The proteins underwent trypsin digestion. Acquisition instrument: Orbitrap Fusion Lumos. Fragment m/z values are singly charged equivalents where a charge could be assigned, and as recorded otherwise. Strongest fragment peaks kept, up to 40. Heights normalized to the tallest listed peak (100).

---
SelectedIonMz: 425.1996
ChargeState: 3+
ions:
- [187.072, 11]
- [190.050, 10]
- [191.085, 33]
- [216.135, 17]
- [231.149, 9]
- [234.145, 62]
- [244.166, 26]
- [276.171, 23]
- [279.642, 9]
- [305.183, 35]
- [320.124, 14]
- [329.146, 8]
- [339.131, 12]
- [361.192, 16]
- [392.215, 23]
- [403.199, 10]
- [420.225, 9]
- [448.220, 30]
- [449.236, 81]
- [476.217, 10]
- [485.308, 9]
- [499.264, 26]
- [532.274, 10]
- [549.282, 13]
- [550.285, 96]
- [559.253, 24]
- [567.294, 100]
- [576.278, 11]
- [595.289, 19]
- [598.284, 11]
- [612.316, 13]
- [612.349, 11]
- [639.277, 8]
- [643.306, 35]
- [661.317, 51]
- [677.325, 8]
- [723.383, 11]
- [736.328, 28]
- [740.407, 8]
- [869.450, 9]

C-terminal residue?
It is lysine (K).

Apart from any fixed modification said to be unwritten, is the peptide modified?
No, none to report.

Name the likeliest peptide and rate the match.
SMDAEQLGHASK
P(correct): 99%
Also possible: n/a

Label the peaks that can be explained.
234.145 (y2) | 305.183 (y3) | 191.085 (a2) | 499.264 (y5) | 216.135 (y2-18) | 723.383 (y7-17) | 612.349 (y6) | 869.450 (y8) | 329.146 (int AEQ) | 740.407 (y7)

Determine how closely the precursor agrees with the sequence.
Calculated m/z 425.1996 implies an error of +0.1 ppm.

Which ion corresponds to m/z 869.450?
The signal at m/z 869.450 corresponds to y8, namely the last 8 residues (EQLGHASK), charge 1+.

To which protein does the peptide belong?
Ribonuclease P/MRP protein subunit RPP1 (RPP1, P38786), residues 278 to 289.

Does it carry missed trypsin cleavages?
No missed cleavages.